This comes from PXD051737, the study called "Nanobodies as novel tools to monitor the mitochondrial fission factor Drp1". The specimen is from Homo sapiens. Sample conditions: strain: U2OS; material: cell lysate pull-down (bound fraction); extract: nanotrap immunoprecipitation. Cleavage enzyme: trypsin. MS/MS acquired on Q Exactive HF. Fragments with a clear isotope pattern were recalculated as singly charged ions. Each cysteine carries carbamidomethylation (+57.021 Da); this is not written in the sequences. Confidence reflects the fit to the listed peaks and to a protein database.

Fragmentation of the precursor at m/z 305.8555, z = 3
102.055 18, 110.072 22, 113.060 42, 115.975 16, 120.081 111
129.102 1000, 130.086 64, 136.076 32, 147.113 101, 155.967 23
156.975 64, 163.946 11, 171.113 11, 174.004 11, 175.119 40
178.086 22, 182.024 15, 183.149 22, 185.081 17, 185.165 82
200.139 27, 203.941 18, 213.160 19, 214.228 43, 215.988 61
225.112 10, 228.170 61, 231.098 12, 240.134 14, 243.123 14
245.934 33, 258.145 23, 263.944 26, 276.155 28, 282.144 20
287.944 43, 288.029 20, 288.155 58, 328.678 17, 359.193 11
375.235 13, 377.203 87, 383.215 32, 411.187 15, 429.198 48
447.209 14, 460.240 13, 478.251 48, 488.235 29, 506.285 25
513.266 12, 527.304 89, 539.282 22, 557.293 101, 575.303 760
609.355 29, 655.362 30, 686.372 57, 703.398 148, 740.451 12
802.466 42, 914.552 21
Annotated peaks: y1 +K 147.11; y2 +E 276.16; y3 +T 377.20; y4 +T 478.25; y5 +P 575.30; y5++ 288.16; y6 +K 703.40; y7 +V 802.47; b2 +LV 213.16; y1-H2O 129.10; y1-NH3 130.09; y2-H2O 258.15; y3-H2O 359.19; y4-H2O 460.24; y5-H2O 557.29; y6-NH3 686.37; a2 185.17; internal VK 228.17; internal TE 231.10; internal PTTE 429.20; immonium E 102.06
Proposed peptide: LVKPTTEK
Est. probability: 0.99
Other candidates: none close
Modifications: none
Chemical formula: C41H74N10O13
Calculated monoisotopic mass: 914.5437 Da
Precursor error: +1.1 ppm
Matched intensity: 71%
Source protein: Ubiquitin-like modifier-activating enzyme 6 (UBA6, A0AVT1)
Residues: 1012-1019
Neutral mass: 914.545 Da